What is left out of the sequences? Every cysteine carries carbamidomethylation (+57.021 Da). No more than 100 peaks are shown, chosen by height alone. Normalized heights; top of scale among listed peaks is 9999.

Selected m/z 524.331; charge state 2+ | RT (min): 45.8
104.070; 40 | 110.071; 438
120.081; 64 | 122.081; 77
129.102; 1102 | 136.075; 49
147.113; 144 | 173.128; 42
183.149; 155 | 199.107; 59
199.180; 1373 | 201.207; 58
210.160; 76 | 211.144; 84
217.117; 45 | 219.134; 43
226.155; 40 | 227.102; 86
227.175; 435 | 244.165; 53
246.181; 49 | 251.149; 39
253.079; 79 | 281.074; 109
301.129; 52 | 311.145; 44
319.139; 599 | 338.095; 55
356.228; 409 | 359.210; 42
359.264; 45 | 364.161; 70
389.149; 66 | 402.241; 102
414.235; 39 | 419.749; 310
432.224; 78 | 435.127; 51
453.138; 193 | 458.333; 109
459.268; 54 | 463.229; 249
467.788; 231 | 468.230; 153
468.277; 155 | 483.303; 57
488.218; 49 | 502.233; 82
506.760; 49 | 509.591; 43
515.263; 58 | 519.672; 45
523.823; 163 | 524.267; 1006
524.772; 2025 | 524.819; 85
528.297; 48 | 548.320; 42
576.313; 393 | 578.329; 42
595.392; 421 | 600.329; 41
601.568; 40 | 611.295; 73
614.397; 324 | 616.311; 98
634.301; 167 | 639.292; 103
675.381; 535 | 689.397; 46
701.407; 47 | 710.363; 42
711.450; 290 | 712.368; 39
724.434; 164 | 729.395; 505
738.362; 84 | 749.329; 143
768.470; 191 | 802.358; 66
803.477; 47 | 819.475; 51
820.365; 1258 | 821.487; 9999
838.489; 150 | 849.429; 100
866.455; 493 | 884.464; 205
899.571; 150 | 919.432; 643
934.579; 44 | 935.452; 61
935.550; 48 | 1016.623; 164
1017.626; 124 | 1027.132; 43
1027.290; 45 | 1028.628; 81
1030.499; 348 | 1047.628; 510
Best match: LLPEHVLVK (confidence 99%)
Calculated mass: 1046.6488 Da
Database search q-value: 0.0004
Observed mass: 1046.647 Da
Fragment assignments:
ion	m/z
immonium H	110.071
y1-H2O	129.102
y1	147.113
int(LP-CO)	183.149
int(PE-CO)	199.107
a2	199.180
int(LP)	211.144
int(PE)	227.102
b2	227.175
y2	246.181
y3	359.264
int(PEH)	364.161
y7-H2O(2+)	402.241
y4	458.333
int(PEHV)	463.229
y8(2+)	467.788
int(PEHVL)	576.313
y5	595.392
int(PEHVLV)	675.381
b6	689.397
y6	724.434
y7-H2O	803.477
y7	821.487
y8	934.579
Probable co-eluting peptide: KVADMALHY/2 at m/z 524.27, with y2 319.139, b4 414.235, y3 432.224, b6 616.311, y5 634.301, b7 729.395, y6 749.329, y7 820.365, b8 866.455, y8 919.432

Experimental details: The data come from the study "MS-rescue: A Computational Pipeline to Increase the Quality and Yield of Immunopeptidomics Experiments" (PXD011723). The sample is from Homo sapiens. No protease digestion was performed before the peptides were measured. Source instrument: Orbitrap Fusion Lumos.